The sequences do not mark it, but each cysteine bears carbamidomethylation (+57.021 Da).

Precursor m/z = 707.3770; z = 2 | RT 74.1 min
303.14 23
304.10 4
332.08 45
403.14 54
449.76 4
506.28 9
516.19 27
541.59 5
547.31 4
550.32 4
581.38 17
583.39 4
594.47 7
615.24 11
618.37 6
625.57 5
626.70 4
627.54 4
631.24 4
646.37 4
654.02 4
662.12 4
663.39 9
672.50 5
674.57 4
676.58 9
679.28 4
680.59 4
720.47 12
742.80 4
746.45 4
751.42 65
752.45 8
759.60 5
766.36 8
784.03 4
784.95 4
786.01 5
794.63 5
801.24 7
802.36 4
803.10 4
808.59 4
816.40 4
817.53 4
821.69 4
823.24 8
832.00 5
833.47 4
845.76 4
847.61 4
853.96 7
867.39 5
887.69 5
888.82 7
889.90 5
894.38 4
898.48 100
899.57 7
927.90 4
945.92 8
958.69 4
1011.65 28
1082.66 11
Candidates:
1. [+27.9949]-GVFAIFGLYDKR (fairly high, 90%)
Modifications: formylation on the N-terminus
Elemental formula: C68H100N16O17
Calculated mass: 1412.7452 Da
Precursor error: -4.1 ppm
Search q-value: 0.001
Assignments:
303.14 23 y2+
304.10 4 unknown
332.08 45 b3+
403.14 54 b4+
449.76 4 unknown
506.28 9 y8++
516.19 27 b5+
541.59 5 unknown
547.31 4 unknown
550.32 4 unknown
581.38 17 y4+
583.39 4 unknown
594.47 7 unknown
615.24 11 y10++
618.37 6 unknown
625.57 5 unknown
626.70 4 unknown
627.54 4 unknown
631.24 4 unknown
646.37 4 unknown
654.02 4 unknown
662.12 4 unknown
663.39 9 b6+
672.50 5 unknown
674.57 4 unknown
676.58 9 unknown
679.28 4 unknown
680.59 4 unknown
720.47 12 b7+
742.80 4 unknown
746.45 4 unknown
751.42 65 y6+
752.45 8 y6+ isotope
759.60 5 unknown
766.36 8 unknown
784.03 4 unknown
784.95 4 unknown
786.01 5 unknown
794.63 5 unknown
801.24 7 unknown
802.36 4 unknown
803.10 4 unknown
808.59 4 unknown
816.40 4 unknown
817.53 4 unknown
821.69 4 unknown
823.24 8 unknown
832.00 5 unknown
833.47 4 b8+
845.76 4 unknown
847.61 4 unknown
853.96 7 unknown
867.39 5 unknown
887.69 5 unknown
888.82 7 unknown
889.90 5 unknown
894.38 4 unknown
898.48 100 y7+
899.57 7 y7+ isotope
927.90 4 unknown
945.92 8 unknown
958.69 4 unknown
1011.65 28 y8+
1082.66 11 y9+

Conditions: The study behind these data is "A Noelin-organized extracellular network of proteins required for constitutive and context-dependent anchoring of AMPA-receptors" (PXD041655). The study's record names Mus musculus and Rattus norvegicus. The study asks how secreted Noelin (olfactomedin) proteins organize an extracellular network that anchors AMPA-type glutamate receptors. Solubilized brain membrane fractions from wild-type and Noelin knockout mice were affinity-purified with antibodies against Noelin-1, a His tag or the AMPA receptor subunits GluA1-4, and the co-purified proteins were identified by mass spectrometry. Sample details: method: Orbitrap Elite, nanoLC-MS/MS, CID top-10, positive; genotype: wild type; treatment: affinity purification with anti-GluA1-4 antibody mix. Proteins were cut into peptides with trypsin. Ion dissociation was performed by CID. Expect fragment mass errors of up to 0.5 m/z.